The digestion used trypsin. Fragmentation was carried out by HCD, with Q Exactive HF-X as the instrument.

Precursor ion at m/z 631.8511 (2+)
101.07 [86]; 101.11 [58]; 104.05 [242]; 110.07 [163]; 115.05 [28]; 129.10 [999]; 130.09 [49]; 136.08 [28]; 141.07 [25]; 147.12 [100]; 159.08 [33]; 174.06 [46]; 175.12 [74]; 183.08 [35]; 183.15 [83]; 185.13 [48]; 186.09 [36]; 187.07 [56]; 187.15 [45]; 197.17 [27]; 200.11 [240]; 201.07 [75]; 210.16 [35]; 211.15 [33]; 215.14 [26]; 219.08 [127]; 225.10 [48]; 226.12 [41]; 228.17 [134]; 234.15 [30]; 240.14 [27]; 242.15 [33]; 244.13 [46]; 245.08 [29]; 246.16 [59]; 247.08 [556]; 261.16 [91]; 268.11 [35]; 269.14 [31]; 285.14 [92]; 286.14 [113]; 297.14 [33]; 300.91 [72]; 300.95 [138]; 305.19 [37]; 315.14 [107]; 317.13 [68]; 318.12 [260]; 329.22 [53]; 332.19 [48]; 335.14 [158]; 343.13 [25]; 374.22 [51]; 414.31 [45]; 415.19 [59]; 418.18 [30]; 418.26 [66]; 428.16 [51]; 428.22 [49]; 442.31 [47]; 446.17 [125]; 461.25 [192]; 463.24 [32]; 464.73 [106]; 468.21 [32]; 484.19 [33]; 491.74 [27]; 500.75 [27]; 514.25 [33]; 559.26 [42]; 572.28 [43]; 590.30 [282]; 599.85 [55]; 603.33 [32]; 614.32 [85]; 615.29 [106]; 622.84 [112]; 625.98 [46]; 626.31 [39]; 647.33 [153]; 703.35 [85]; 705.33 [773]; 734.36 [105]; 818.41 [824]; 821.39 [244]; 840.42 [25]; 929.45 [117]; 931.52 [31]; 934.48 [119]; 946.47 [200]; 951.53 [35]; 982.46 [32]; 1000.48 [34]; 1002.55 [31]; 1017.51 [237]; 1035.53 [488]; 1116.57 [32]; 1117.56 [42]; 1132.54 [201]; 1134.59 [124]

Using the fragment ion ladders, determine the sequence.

At charge 2+, a precursor m/z of 631.8511 gives a neutral mass of 1261.688 Da.

The y ions, taken from the C-terminus, build up from water plus a proton (19.018):
y1 147.12: +128.10 = K
y2 261.16: +114.04 = N
y3 332.19: +71.03 = A
y4 463.24: +131.05 = M
y6 647.33: +184.09 = possibly P + S
y7 734.36: +87.03 = S
y8 821.39: +87.03 = S
y9 934.48: +113.09 = L/I
y10 1035.53: +101.05 = T
y11 1134.59: +99.06 = V
Remainder from the last y ion to MH+: 128.10 = K

b series, N-terminal residue first, counted from a proton (1.007):
b2 228.17: +227.16 = possibly K + V
b3 329.22: +101.05 = T
b4 442.31: +113.09 = L/I
b(n) 931.52: +489.21 = an unassigned stretch
b(n) 1002.55: +71.03 = A
Delta (MH+ - H2O - last b): 242.13 = possibly E + L/I, or K + N

Putting the steps together: KVTLSS[184.09]MANK. This is not a full sequence. Mass does not tell L from I, so L stands for either.

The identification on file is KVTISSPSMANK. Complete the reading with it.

Gap 184.09 -> PS (184.085)
Its calculated mass is 1261.670 Da, and the precursor gives 1261.688.

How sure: 0.99
Labelled peaks: 147.12 -> y1; 261.16 -> y2; 332.19 -> y3; 463.24 -> y4; 647.33 -> y6; 734.36 -> y7; 821.39 -> y8; 934.48 -> y9; 1035.53 -> y10; 1134.59 -> y11; 228.17 -> b2; 329.22 -> b3; 442.31 -> b4; 931.52 -> b9; 1002.55 -> b10; 129.10 -> y1-H2O; 130.09 -> y1-NH3; 244.13 -> y2-NH3; 1017.51 -> y10-H2O; 1117.56 -> y11-NH3; 210.16 -> b2-H2O; 211.15 -> b2-NH3; 101.11 -> a1; 414.31 -> a4; 622.84 -> precursor-H2O++; 317.13 -> int(MAN); 104.05 -> imm M
Likely co-fragmented peptide: MDAQLDESQAR/2 at m/z 632.29, with 175.12 -> y1; 246.16 -> y2; 247.08 -> b2; 318.12 -> b3; 374.22 -> y3; 446.17 -> b4; 461.25 -> y4; 559.26 -> b5; 590.30 -> y5; 705.33 -> y6; 818.41 -> y7; 946.47 -> y8; 1132.54 -> y10